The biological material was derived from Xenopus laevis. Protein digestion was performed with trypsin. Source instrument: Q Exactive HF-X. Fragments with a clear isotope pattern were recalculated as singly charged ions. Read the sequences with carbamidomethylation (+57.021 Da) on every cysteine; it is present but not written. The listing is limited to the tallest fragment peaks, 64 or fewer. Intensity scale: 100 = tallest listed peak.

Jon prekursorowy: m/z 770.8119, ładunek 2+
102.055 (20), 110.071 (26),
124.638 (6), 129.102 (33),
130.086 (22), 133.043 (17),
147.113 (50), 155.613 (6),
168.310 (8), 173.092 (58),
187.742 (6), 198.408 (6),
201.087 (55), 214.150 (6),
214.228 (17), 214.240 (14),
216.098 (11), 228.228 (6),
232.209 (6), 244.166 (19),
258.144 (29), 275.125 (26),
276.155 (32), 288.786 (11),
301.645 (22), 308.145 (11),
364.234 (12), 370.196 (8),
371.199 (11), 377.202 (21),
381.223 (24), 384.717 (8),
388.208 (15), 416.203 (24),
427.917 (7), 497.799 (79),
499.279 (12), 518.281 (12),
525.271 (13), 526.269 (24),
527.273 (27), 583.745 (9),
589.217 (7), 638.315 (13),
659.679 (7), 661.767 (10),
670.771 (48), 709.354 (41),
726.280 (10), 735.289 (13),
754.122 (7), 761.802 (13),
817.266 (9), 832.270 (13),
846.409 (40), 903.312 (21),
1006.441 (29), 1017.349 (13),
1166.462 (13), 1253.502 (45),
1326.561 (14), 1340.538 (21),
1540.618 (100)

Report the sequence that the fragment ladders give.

The precursor appears at m/z 770.8119 with charge 2+; its neutral mass is 1539.609 Da.

Beginning at water plus a proton (19.018), read the y ions from the C-terminus:
y1 147.113: +128.095 = K
y2 276.155: +129.042 = E
y3 377.202: +101.047 = T
y5 638.315: +261.113 = a gap that could be F + N
y6 709.354: +71.039 = A
y7 846.409: +137.055 = H
y8 1006.441: +160.032 = C(+57.02)
y9 1166.462: +160.021 = C(+57.02)
y10 1253.502: +87.040 = S
y11 1340.538: +87.036 = S
Subtracting the last y ion from MH+: 200.08 = a gap that could be A + E

Starting from a proton (1.007), the b series reads from the N-terminus:
b2 201.087: +200.080 = a gap that could be A + E
b? 832.270: +631.183 = a stretch that the mass alone does not identify
b? 903.312: +71.042 = A
b? 1017.349: +114.037 = N

Across the two ladders, b 1017.349 to the complement of y 377.202: 147.07 = F

So far the sequence reads (200.080 Da)SSCCHANFTEK, with masses in place of the unread parts.

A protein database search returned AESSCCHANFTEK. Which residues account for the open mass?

200.080 Da is AE, whose residues add up to 200.080.
The whole peptide comes to 1539.608 Da, against 1539.609 measured.

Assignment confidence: firm
Marked peaks: 147.11 = y1, 276.16 = y2, 377.20 = y3, 638.32 = y5, 709.35 = y6, 846.41 = y7, 1006.44 = y8, 1166.46 = y9, 583.75 = y9^2, 1253.50 = y10, 1340.54 = y11, 670.77 = y11^2, 735.29 = y12^2, 201.09 = b2, 832.27 = b7, 903.31 = b8, 1017.35 = b9, 129.10 = y1-H2O, 130.09 = y1-NH3, 258.14 = y2-H2O, 661.77 = y11-H2O^2, 726.28 = y12-H2O^2, 173.09 = a2, 761.80 = precursor-H2O^2, 1540.62 = precursor, 102.06 = imm E, 110.07 = imm H, 133.04 = imm C(cam)